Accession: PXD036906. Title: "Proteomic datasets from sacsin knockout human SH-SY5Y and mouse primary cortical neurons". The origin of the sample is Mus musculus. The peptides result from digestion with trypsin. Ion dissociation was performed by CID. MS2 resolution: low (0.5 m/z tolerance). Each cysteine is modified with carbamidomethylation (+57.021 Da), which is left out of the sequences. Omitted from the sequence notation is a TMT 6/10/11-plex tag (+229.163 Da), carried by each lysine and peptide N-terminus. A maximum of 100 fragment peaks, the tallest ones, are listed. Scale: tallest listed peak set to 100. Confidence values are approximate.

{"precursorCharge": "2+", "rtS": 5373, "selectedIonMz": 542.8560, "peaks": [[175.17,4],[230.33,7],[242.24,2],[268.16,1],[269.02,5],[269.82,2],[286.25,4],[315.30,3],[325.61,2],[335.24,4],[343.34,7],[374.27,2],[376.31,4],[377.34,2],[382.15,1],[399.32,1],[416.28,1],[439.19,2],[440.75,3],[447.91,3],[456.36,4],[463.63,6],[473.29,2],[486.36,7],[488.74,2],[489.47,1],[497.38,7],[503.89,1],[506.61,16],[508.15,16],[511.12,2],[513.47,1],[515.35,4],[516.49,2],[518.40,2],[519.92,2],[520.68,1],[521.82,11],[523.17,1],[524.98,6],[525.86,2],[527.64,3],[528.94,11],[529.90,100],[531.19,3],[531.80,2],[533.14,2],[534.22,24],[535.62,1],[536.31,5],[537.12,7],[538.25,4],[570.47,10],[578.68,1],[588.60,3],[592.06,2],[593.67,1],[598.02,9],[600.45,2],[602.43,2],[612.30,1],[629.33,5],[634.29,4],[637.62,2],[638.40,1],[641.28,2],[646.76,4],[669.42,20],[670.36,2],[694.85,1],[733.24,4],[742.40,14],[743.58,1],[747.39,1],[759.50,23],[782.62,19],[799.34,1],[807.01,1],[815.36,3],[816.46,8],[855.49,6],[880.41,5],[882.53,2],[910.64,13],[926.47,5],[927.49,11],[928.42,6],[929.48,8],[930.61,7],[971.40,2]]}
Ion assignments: y1+ +R at 175.17 | y4+ +VLQ at 515.35 | y5+ +N at 629.33 | y6+ +L at 742.40 | b1+ +L at 343.34 | b2+ +L at 456.36 | b3+ +N at 570.47 | b4+ +V at 669.42 | b5+ +L at 782.62 | b6+ +Q at 910.64 | y2-NH3+ at 286.25 | y4-H2O+ at 497.38 | precursor-H2O++ at 534.22 | b4+ M+1 at 670.36 | y6+ M+1 at 743.58
Potential peptides:
1. LLNVLQR [strong]
Calculated mass: 1083.6967 Da; Mass error: +0.7 ppm; Bonds covered: 6 of 6; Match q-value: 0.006; Source protein: Carboxyl-terminal PDZ ligand of neuronal nitric oxide synthase protein (Nos1ap, Q9D3A8); Precursor neutral mass: 1083.697 Da